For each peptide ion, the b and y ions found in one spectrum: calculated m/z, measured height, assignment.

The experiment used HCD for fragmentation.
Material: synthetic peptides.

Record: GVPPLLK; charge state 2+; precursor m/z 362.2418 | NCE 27
- add_peak(147.113, 4) y1
- add_peak(157.097, 19) b2
- add_peak(235.670, 3) y4^2
- add_peak(254.150, 1) b3
- add_peak(260.197, 5) y2
- add_peak(284.197, 93) y5^2
- add_peak(373.281, 3) y3
- add_peak(470.334, 32) y4
- add_peak(567.386, 100) y5
- add_peak(577.371, 1) b6

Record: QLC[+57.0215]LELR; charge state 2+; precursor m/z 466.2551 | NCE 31
- add_peak(175.119, 27) y1
- add_peak(242.150, 8) b2
- add_peak(288.203, 47) y2
- add_peak(345.684, 16) y5^2
- add_peak(402.181, 2) b3
- add_peak(402.226, 1) y6^2
- add_peak(417.246, 46) y3
- add_peak(530.330, 55) y4
- add_peak(690.360, 100) y5
- add_peak(803.444, 11) y6

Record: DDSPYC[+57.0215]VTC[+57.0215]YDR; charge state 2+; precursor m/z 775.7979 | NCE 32
- add_peak(175.119, 29) y1
- add_peak(231.061, 32) b2
- add_peak(290.146, 8) y2
- add_peak(318.093, 10) b3
- add_peak(415.146, 5) b4
- add_peak(453.209, 10) y3
- add_peak(487.197, 3) y7^2
- add_peak(568.729, 2) y8^2
- add_peak(578.209, 4) b5
- add_peak(613.240, 22) y4
- add_peak(617.255, 43) y9^2
- add_peak(660.771, 9) y10^2
- add_peak(714.288, 78) y5
- add_peak(738.240, 2) b6
- add_peak(813.356, 54) y6
- add_peak(973.387, 100) y7
- add_peak(1136.450, 48) y8
- add_peak(1233.503, 39) y9
- add_peak(1320.535, 3) y10

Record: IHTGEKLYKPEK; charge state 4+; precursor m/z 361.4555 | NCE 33
- add_peak(147.113, 21) y1
- add_peak(187.108, 11) y3^2
- add_peak(222.127, 2) y5^3
- add_peak(251.150, 29) b2
- add_peak(251.155, 29) y4^2
- add_peak(276.155, 14) y2
- add_peak(332.687, 8) y5^2
- add_peak(333.682, 7) b6^2
- add_peak(352.198, 4) b3
- add_peak(373.208, 100) y3
- add_peak(389.229, 7) y6^2
- add_peak(390.224, 1) b7^2
- add_peak(409.219, 3) b4
- add_peak(443.910, 5) y11^3
- add_peak(453.276, 4) y7^2
- add_peak(471.756, 1) b8^2
- add_peak(501.303, 20) y4
- add_peak(517.798, 1) y8^2
- add_peak(538.262, 3) b5
- add_peak(546.308, 5) y9^2
- add_peak(596.832, 3) y10^2
- add_peak(664.366, 22) y5
- add_peak(665.362, 8) y11^2
- add_peak(666.357, 5) b6
- add_peak(777.451, 8) y6
- add_peak(905.545, 1) y7

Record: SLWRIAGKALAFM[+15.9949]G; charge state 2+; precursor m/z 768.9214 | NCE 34
- add_peak(223.075, 100) y2
- add_peak(370.143, 44) y3
- add_peak(492.293, 23) b9^2
- add_peak(543.304, 41) b4
- add_peak(656.388, 18) b5
- add_peak(727.425, 49) b6
- add_peak(784.446, 26) b7
- add_peak(912.541, 34) b8
- add_peak(983.578, 30) b9
- add_peak(1096.663, 34) b10
- add_peak(1167.700, 44) b11

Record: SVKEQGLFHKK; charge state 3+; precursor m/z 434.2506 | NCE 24
- add_peak(147.113, 10) y1
- add_peak(187.108, 13) b2
- add_peak(206.637, 2) y3^2
- add_peak(275.208, 5) y2
- add_peak(280.171, 8) y4^2
- add_peak(315.166, 3) b6^2
- add_peak(336.713, 8) y5^2
- add_peak(371.708, 2) b7^2
- add_peak(412.267, 10) y3
- add_peak(429.253, 10) y7^2
- add_peak(444.245, 4) b4
- add_peak(493.775, 11) y8^2
- add_peak(513.772, 1) b9^2
- add_peak(557.822, 100) y9^2
- add_peak(559.335, 31) y4
- add_peak(572.304, 3) b5
- add_peak(577.819, 10) b10^2
- add_peak(607.356, 9) y10^2
- add_peak(629.325, 17) b6
- add_peak(672.419, 3) y5
- add_peak(729.441, 5) y6
- add_peak(742.409, 4) b7
- add_peak(857.499, 1) y7
- add_peak(986.542, 3) y8

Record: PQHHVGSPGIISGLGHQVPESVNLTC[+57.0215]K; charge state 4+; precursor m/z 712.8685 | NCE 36
- add_peak(147.113, 38) y1
- add_peak(226.119, 16) b2
- add_peak(307.143, 44) y2
- add_peak(363.178, 35) b3
- add_peak(408.191, 30) y3
- add_peak(449.220, 52) b9^2
- add_peak(500.236, 16) b4
- add_peak(505.762, 31) b10^2
- add_peak(521.275, 15) y4
- add_peak(524.261, 11) y9^2
- add_peak(599.305, 20) b5
- add_peak(635.318, 20) y5
- add_peak(743.358, 18) b7
- add_peak(863.433, 15) y16^2
- add_peak(897.433, 50) b9
- add_peak(950.461, 15) y8
- add_peak(1010.517, 34) b10
- add_peak(1047.514, 100) y9
- add_peak(1146.582, 14) y10

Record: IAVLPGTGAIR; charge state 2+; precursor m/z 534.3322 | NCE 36
- add_peak(175.119, 5) y1
- add_peak(185.128, 49) b2
- add_peak(284.197, 33) b3
- add_peak(288.203, 1) y2
- add_peak(336.195, 16) y7^2
- add_peak(359.240, 1) y3
- add_peak(392.737, 1) y8^2
- add_peak(397.281, 1) b4
- add_peak(416.262, 2) y4
- add_peak(517.309, 2) y5
- add_peak(574.331, 9) y6
- add_peak(671.383, 100) y7
- add_peak(784.468, 14) y8
- add_peak(883.536, 9) y9
- add_peak(954.573, 4) y10

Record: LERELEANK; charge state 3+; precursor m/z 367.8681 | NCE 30
- add_peak(131.081, 5) y2^2
- add_peak(147.113, 100) y1
- add_peak(243.134, 8) b2
- add_peak(261.156, 36) y2
- add_peak(264.642, 5) b4^2
- add_peak(332.193, 33) y3
- add_peak(399.235, 27) b3
- add_peak(430.235, 26) y7^2
- add_peak(461.235, 18) y4
- add_peak(494.757, 76) y8^2
- add_peak(528.278, 52) b4
- add_peak(574.320, 6) y5
- add_peak(641.362, 6) b5
- add_peak(770.404, 7) b6

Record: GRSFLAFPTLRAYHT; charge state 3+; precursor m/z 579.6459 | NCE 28
- add_peak(120.066, 6) y1
- add_peak(214.130, 2) b2
- add_peak(257.124, 9) y2
- add_peak(281.161, 1) b5^2
- add_peak(301.162, 1) b3
- add_peak(316.679, 5) b6^2
- add_peak(390.214, 3) b7^2
- add_peak(438.740, 1) b8^2
- add_peak(448.230, 2) b4
- add_peak(479.759, 38) y8^2
- add_peak(491.225, 2) y4
- add_peak(553.293, 9) y9^2
- add_peak(588.812, 2) y10^2
- add_peak(623.856, 4) b11^2
- add_peak(632.352, 56) b6
- add_peak(647.326, 2) y5
- add_peak(659.375, 8) b12^2
- add_peak(718.888, 1) y12^2
- add_peak(740.907, 100) b13^2
- add_peak(760.410, 4) y6
- add_peak(762.404, 3) y13^2
- add_peak(779.420, 33) b7
- add_peak(809.436, 18) b14^2
- add_peak(840.454, 1) y14^2
- add_peak(861.458, 7) y7
- add_peak(958.510, 31) y8
- add_peak(1105.579, 2) y9

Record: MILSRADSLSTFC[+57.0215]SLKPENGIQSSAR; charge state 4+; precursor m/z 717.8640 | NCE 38
- add_peak(175.119, 26) y1
- add_peak(245.132, 18) b2
- add_peak(333.188, 6) y3
- add_peak(420.220, 23) y4
- add_peak(481.239, 3) y9^2
- add_peak(529.765, 3) y10^2
- add_peak(548.279, 39) y5
- add_peak(593.812, 4) y11^2
- add_peak(661.363, 4) y6
- add_peak(718.384, 51) y7
- add_peak(773.886, 6) y14^2
- add_peak(774.392, 5) b21^3
- add_peak(787.413, 15) b7
- add_peak(832.427, 11) y8
- add_peak(874.445, 20) b8
- add_peak(875.441, 13) y24^3
- add_peak(897.944, 3) y16^2
- add_peak(961.470, 10) y9
- add_peak(987.529, 6) b9
- add_peak(1041.518, 15) y19^2
- add_peak(1058.522, 100) y10
- add_peak(1074.561, 7) b10
- add_peak(1175.609, 5) b11
- add_peak(1186.617, 10) y11
- add_peak(1299.702, 3) y12